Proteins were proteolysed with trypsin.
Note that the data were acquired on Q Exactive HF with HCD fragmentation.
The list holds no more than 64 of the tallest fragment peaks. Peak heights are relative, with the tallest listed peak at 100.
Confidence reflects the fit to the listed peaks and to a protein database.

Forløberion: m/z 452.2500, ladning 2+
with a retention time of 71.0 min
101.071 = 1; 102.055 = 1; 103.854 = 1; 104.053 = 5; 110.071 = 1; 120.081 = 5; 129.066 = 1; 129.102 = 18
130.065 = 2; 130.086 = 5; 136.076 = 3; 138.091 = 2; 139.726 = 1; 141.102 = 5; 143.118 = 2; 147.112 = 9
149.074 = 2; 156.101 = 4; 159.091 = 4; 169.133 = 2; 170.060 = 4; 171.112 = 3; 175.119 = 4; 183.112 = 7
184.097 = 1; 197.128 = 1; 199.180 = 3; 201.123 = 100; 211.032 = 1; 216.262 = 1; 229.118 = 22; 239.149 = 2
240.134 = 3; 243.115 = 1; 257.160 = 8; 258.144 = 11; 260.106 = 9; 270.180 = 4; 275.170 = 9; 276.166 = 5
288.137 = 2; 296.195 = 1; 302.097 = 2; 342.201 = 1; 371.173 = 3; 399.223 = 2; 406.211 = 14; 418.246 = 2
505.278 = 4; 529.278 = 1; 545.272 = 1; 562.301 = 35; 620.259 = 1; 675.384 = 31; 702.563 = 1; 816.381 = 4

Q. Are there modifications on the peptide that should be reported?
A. Modifications to report: none.

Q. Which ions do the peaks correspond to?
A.
- 101.071: immonium Q
- 104.053: immonium M
- 129.102: y1-H2O
- 130.086: y1-NH3
- 143.118: int(LG-CO)
- 147.112: y1
- 171.112: int(LG)
- 201.123: a2
- 229.118: b2
- 257.160: y2-H2O
- 258.144: y2-NH3
- 260.106: int(MQ)
- 270.180: int(LGV)
- 275.170: y2
- 288.137: int(GVM)
- 342.201: b3
- 399.223: b4
- 406.211: y3
- 505.278: y4
- 545.272: y5-NH3
- 562.301: y5
- 675.384: y6

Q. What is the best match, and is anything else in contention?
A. DLLGVMQK (very strong, 99%)